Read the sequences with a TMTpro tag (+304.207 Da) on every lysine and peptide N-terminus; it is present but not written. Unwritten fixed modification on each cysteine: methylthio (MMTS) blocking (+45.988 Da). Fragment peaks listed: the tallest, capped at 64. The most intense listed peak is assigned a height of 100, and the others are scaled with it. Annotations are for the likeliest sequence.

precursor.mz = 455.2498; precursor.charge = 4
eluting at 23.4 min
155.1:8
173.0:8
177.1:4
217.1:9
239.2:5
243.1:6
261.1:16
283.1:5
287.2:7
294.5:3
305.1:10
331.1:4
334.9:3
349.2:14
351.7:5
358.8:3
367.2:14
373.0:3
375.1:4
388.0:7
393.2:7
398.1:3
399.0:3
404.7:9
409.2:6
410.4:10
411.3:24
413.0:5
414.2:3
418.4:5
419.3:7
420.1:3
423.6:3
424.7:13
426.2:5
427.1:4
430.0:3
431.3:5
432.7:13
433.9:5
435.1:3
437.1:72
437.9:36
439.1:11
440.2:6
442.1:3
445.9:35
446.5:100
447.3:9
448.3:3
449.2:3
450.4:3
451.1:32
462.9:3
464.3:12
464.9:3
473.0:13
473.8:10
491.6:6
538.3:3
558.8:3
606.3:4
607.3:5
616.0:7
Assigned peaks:
| m/z | ion |
|---|---|
| 404.7 | y8 3+ |
| 419.3 | b1 +N |
| 607.3 | b3 +TS |
| 437.1 | b5 2+ +HE |
Peptide call: NTSHETAANHK
Confidence in the match: 95%
PTMs: only the fixed ones
Molecular formula: C64[13C]14H126N20[15N]4O25
Cleavages seen: 3 of 10
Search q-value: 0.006
From protein: Dual E2 ubiquitin-conjugating enzyme/E3 ubiquitin-protein ligase BIRC6 (BIRC6, Q9NR09)
Residues: 202-212
Precursor neutral mass: 1816.970 Da
Stretches of unproven order: T2-S3, H4-E5, T6-K11

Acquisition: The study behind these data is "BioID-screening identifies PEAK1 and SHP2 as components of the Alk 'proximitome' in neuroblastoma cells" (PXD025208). Source organism: Homo sapiens. Experimental condition: strain: neuroblastoma cell line expressing inducible ALK-BirA*; material: cells; extract: streptavidin pull-down of biotinylated proteins. The digestion used trypsin. The fragmentation method was CID, and the measurements were made on Orbitrap Fusion Lumos. MS2 resolution: low (0.5 m/z tolerance).